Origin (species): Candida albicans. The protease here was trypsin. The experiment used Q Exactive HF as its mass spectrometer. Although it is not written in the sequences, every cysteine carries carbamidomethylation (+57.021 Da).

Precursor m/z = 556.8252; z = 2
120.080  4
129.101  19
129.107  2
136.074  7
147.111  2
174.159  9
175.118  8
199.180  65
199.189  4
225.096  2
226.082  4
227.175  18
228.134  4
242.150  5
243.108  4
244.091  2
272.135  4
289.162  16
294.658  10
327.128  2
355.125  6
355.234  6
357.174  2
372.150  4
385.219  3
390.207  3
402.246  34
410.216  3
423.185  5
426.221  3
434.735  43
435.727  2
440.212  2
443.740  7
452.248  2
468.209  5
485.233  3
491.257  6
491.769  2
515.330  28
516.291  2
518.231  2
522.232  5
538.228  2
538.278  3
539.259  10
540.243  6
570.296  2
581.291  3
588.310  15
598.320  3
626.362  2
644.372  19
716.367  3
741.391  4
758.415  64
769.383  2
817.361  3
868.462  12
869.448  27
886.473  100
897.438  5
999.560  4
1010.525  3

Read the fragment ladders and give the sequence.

Precursor m/z = 556.8252, charge = 2+, neutral mass = 1111.636 Da.

y-ion ladder, read starting at the C-terminus, from H2O plus a proton (19.018):
y1 175.118: +156.100 = R
y2 289.162: +114.044 = N
y3 402.246: +113.084 = L/I
y4 515.330: +113.084 = L/I
y5 644.372: +129.042 = E
y6 758.415: +114.043 = N
y7 886.473: +128.058 = Q
y8 999.560: +113.087 = L/I
MH+ - last y ion: 113.08 = L/I

b fragments, read from the N-terminus, starting with one proton (1.007):
b2 227.175: +226.168 = possibly L/I + L/I
b3 355.234: +128.059 = Q
b5 598.320: +243.086 = a gap (could be D + Q, or E + N, or G + W, in either order)

The assignment is LIQNEILNR, and calculation gives its mass as 1111.635 Da. Telling L from I takes more than these masses.

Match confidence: 0.99
Ions assigned: 175.118 = y1 +R, 289.162 = y2 +N, 402.246 = y3 +L, 515.330 = y4 +I, 644.372 = y5 +E, 758.415 = y6 +N, 886.473 = y7 +Q, 443.740 = y7 2+, 999.560 = y8 +I, 227.175 = b2 +LI, 355.234 = b3 +Q, 598.320 = b5 +NE, 272.135 = y2-NH3, 385.219 = y3-NH3, 626.362 = y5-H2O, 741.391 = y6-NH3, 868.462 = y7-H2O, 869.448 = y7-NH3, 434.735 = y7-H2O 2+, 491.769 = y8-NH3 2+, 452.248 = b4-NH3, 581.291 = b5-NH3, 199.180 = a2, 226.082 = int. NE-H2O, 228.134 = int. LN, 242.150 = int. IQ, 243.108 = int. QN, 244.091 = int. NE, 357.174 = int. NEI, 372.150 = int. QNE, 485.233 = int. IQNE